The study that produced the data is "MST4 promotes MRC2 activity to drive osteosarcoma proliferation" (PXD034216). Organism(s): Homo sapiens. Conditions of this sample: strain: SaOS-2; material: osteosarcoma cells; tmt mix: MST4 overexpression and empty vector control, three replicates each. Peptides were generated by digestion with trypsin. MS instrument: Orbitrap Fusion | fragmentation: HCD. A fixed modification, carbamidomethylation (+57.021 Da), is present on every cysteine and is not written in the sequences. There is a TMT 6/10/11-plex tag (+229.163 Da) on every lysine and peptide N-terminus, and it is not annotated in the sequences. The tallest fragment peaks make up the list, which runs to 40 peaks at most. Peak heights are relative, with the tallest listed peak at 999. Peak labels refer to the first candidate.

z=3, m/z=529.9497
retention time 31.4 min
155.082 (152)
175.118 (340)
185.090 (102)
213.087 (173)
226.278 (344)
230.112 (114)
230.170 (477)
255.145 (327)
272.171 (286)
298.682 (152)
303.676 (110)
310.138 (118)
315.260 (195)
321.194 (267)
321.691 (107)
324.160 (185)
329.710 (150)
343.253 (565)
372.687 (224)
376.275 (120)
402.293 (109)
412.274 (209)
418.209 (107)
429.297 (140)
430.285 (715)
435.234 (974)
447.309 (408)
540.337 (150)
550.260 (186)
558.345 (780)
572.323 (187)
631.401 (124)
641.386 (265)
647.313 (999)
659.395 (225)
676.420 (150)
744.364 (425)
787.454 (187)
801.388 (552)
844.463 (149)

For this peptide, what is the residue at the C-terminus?
That is arginine (R).

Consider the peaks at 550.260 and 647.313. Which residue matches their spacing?
gap=97.053; residue=proline (P); residue mass=97.053

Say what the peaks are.
155.082 → int GP
175.118 → y1
185.090 → int PD-CO
213.087 → int PD
230.112 → int QT
230.170 → intact tag
255.145 → y2-NH3
272.171 → y2
310.138 → int PPD
315.260 → a1
324.160 → y5^2
343.253 → b1
372.687 → y6^2
402.293 → a2
412.274 → b2-H2O
418.209 → y3-NH3
430.285 → b2
435.234 → y3
540.337 → b3-H2O
550.260 → y4
558.345 → b3
631.401 → a4
641.386 → b4-H2O
647.313 → y5
659.395 → b4
744.364 → y6
787.454 → b5
801.388 → y7
844.463 → b6

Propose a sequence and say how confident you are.
LSQTQGPPDYPR
Certainty: very strong

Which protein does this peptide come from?
Large ribosomal subunit protein mL49 (MRPL49, Q13405), residues 26 to 37.

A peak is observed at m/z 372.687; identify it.
The peak at m/z 372.687 is y6^2: the last 6 residues (PPDYPR), charge 2+.